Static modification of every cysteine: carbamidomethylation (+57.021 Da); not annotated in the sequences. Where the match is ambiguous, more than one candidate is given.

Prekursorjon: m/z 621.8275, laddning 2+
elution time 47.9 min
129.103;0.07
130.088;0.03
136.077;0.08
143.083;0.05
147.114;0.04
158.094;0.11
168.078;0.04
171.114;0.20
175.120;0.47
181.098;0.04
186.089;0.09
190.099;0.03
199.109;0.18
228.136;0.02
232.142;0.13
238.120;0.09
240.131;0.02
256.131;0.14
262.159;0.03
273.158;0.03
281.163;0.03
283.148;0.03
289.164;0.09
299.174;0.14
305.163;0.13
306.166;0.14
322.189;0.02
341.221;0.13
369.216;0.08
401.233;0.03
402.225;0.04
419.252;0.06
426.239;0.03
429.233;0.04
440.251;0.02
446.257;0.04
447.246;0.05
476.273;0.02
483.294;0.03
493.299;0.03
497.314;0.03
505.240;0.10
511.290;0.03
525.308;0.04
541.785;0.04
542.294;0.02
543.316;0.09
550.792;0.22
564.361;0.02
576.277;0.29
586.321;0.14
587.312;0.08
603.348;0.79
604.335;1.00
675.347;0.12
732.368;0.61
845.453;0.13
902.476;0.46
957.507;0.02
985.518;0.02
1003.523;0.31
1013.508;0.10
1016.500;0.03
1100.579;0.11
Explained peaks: y7 at 732.368, y1 at 175.120, y9 at 902.476, y10 at 1003.523, y5 at 576.277, y11++ at 550.792, internal GL at 171.114, internal PT at 199.109, internal PTG at 256.131, internal LGVA at 341.221, y8 at 845.453, y6 at 675.347, y11 at 1100.579, y1-NH3 at 158.094, y4 at 505.240, internal PTG-H2O at 238.120, y2 at 289.164, internal PTGL at 369.216, b2 at 143.083, internal PT-H2O at 181.098, internal PTGLGV at 525.308, y11-H2O++ at 541.785, internal PTGLG at 426.239, a6 at 483.294, b6 at 511.290, y10-H2O at 985.518, internal GLG at 228.136
Sequence: AAPTGLGVASENR
Match confidence: confident, 99%
Other contenders: -
Modified residues: none; Calculated monoisotopic mass: 1241.6364 Da; Intensity explained: 52%; Backbone bonds with an ion: 10 of 12; Neutral mass: 1241.640 Da; Peptide ends: one end was not made by the enzyme

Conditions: Taxon: Bombyx mori. Experimental condition: material: whole animal; time: egg, freshly laid (white); stage: egg. The enzyme used for digestion was trypsin. Mass spectrometer: Orbitrap Exploris 480. Fragmentation method: HCD.